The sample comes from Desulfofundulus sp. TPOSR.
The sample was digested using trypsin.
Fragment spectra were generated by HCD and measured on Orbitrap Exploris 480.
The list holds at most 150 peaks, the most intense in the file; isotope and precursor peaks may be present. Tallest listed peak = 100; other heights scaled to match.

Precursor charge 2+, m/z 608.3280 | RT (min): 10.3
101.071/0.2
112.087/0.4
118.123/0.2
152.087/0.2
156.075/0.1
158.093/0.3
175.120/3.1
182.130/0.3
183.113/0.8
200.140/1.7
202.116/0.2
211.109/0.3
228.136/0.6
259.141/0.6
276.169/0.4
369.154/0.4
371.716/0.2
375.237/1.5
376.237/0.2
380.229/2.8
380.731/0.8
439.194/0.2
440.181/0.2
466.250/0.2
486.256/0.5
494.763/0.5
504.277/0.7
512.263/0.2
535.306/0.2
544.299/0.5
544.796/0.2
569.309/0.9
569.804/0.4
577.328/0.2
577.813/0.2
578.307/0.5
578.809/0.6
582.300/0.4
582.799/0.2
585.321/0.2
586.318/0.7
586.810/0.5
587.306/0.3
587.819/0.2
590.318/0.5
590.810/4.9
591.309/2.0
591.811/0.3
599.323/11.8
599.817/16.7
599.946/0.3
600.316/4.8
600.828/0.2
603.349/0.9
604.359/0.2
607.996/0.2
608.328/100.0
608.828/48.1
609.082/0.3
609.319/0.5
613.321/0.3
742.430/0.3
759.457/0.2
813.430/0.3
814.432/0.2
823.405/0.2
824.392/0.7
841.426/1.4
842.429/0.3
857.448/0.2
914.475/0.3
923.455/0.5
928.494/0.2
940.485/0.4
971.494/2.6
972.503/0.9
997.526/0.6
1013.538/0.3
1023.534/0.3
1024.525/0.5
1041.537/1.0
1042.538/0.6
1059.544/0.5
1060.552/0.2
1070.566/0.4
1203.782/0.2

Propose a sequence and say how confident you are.
QVGGDRVEVTR
How sure: confident

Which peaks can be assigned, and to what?
- a1, 101.07
- immonium R-NH3, 112.09
- y1-NH3, 158.09
- y1, 175.12
- a2, 200.14
- b2-NH3, 211.11
- b2, 228.14
- y2-NH3, 259.14
- y2, 276.17
- y6-NH3++, 371.72
- y3, 375.24
- y3 iso1, 376.24
- y6++, 380.23
- y6++ iso1, 380.73
- b5-H2O, 439.19
- b5-NH3, 440.18
- y8++, 466.25
- y9-NH3++, 486.26
- y9++, 494.76
- y4, 504.28
- b10-H2O++, 512.26
- y10++, 544.30
- y10++ iso1, 544.80
- y5-NH3, 586.32
- p-H2O++, 599.32
- p-NH3++, 599.82
- p-NH3++ iso1, 600.32
- y5, 603.35
- p++, 608.33
- p++ iso1, 608.83
- y6-NH3, 742.43
- y6, 759.46
- a8, 813.43
- a8 iso1, 814.43
- b8-H2O, 823.41
- b8-NH3, 824.39
- b8, 841.43
- b8 iso1, 842.43
- y7-NH3, 857.45
- y8-NH3, 914.48
- b9-NH3, 923.46
- b9, 940.49
- y9-NH3, 971.49
- y9-NH3 iso1, 972.50
- a10, 1013.54
- b10-H2O, 1023.53
- b10-NH3, 1024.53
- b10, 1041.54
- b10 iso1, 1042.54
- y10-NH3, 1070.57

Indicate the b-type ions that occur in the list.
b2, b8, b9 and b10.

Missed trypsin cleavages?
After R6; 1 in total.

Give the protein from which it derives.
ABC transporter substrate-binding protein (GFC01_12765, A0A6N7ISS7, Desulfofundulus thermobenzoicus), residues 50 to 60 (other genes whose proteins hold it: 1).